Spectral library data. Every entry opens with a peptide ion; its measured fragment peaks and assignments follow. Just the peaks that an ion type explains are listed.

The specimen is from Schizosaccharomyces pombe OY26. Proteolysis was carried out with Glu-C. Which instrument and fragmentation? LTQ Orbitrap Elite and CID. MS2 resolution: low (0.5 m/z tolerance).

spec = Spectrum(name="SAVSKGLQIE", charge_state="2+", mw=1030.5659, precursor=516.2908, peak_list=[
    (771.4, 999, "b8"),
    (774.4, 773, "y7"),
    (437.3, 618, "y8^2+"),
    (873.5, 436, "y8"),
    (884.5, 427, "b9"),
    (261.1, 404, "y2"),
    (643.4, 349, "b7"),
    (775.4, 313, "y7 13C"),
    (443.0, 308, "b9^2+"),
    (772.4, 273, "b8 13C"),
    (687.4, 178, "y6"),
    (559.3, 175, "y5"),
    (885.5, 155, "b9 13C"),
    (389.2, 149, "y3"),
    (345.1, 137, "b4"),
    (258.0, 136, "b3"),
    (473.3, 129, "b5"),
    (754.4, 102, "b8-NH3"),
    (159.1, 94, "b2"),
    (371.2, 87, "y3-H2O"),
    (874.5, 82, "y8 13C"),
    (147.9, 80, "y1"),
    (756.3, 77, "y7-H2O"),
    (463.9, 71, "y9-H2O^2+")
])
Reliability: near certain, 99%

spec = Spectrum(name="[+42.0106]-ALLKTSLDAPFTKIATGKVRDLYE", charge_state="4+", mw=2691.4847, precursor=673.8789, peak_list=[
    (604.1, 999, "y16^3+"),
    (869.9, 830, "y15^2+"),
    (884.6, 480, "b8"),
    (747.7, 444, "y13^2+"),
    (821.2, 379, "y14^2+"),
    (962.9, 225, "y17^2+"),
    (885.6, 200, "b8 13C"),
    (742.8, 155, "y20^3+"),
    (752.5, 133, "b7-NH3"),
    (955.6, 117, "b9"),
    (633.1, 106, "y11^2+"),
    (794.4, 103, "y6"),
    (715.0, 95, "b13^2+"),
    (771.5, 94, "b14^2+"),
    (696.9, 88, "y12^2+"),
    (638.4, 82, "b6-H2O"),
    (695.3, 76, "y5"),
    (569.2, 75, "b5"),
    (1113.2, 70, "y20^2+"),
    (811.9, 69, "y14-H2O^2+")
])
Reliability: near certain, 98%